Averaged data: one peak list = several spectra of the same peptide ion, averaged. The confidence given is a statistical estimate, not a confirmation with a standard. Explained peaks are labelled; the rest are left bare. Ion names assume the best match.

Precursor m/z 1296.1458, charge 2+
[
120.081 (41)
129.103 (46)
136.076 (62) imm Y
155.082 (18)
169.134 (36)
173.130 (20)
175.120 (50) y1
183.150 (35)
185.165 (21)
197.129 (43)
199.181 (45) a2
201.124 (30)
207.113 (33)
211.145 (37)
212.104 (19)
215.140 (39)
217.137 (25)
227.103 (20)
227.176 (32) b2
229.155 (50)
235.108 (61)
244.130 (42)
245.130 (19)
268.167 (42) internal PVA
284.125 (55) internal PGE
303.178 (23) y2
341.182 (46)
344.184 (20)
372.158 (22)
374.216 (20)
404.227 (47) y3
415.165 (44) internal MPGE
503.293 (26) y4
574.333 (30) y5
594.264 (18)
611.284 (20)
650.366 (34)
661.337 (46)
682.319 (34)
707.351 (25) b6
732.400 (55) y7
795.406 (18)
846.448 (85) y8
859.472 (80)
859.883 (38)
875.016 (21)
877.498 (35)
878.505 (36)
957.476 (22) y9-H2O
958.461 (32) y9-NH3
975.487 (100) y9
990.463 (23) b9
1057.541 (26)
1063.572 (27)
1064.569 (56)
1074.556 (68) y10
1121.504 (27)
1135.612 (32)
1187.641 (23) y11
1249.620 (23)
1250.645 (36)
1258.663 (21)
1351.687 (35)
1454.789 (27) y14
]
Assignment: LIEYGMPGEM(+15.99)PVAIVENGTAVTQR
Conf.: high, 98%
PTMs: oxidation on M10; Share of listed intensity explained: 39%; Bonds covered: 14 of 23

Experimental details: Origin (species): Escherichia coli. How were the ions fragmented? By HCD.